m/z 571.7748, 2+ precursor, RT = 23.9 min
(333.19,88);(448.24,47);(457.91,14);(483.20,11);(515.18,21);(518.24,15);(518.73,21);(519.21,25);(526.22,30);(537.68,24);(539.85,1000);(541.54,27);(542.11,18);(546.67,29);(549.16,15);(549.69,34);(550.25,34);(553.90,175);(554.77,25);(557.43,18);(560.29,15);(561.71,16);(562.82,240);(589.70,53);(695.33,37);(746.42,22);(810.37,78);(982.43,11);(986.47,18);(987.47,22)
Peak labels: 333.19 is y3, 448.24 is y4, 562.82 is p-H2O++, 695.33 is b4, 810.37 is b5
Proposed peptide: (tmtpro)-GM(ox)ADDTGR 0.55 / (tmtpro)-M(ox)AGDDSAR 0.30

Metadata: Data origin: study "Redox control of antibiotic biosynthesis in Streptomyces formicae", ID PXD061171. Sample species: Streptomyces formicae. Sample conditions: material: whole-cell biomass; medium: SFM agar; time: 5 days growth. Digest: trypsin. Instrument used: Orbitrap Eclipse. Fragmentation used: CID. Fragment m/z values are accurate only to about 0.5.